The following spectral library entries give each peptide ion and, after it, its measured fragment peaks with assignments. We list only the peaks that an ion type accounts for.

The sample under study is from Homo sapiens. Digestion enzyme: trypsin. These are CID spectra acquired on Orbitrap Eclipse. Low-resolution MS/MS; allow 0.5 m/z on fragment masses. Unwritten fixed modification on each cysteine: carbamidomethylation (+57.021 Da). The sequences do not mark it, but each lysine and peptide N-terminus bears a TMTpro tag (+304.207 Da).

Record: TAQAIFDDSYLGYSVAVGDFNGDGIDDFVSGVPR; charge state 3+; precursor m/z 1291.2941
515.3 | 496 "y(5)" / 516.4 | 219 "y(5) isotope" / 614.2 | 213 "y(6)" / 789.5 | 512 "b(5)" / 790.5 | 214 "b(5) isotope" / 876.4 | 265 "y(8)" / 933.9 | 222 "y(18) 2+" / 936.5 | 266 "b(6)" / 969.3 | 440 "y(19) 2+" / 991.5 | 414 "y(9)" /
1004.3 | 918 "b(16) 2+" / 1051.6 | 241 "b(7)" / 1161.5 | 247 "y(11)" / 1213.4 | 242 "b(20) 2+" / 1228.9 | 256 "y(24) 2+" / 1333.7 | 365 "y(13)" / 1416.6 | 482 "b(10)" / 1417.6 | 327 "b(10) isotope" / 1529.8 | 999 "b(11)" / 1530.8 | 795 "b(11) isotope" /
1586.9 | 289 "b(12)" / 1679.8 | 620 "b(29) 2+" / 1749.8 | 770 "b(13)" / 1766.8 | 523 "y(17)" / 1935.9 | 591 "b(15)"
How sure: confident, 99%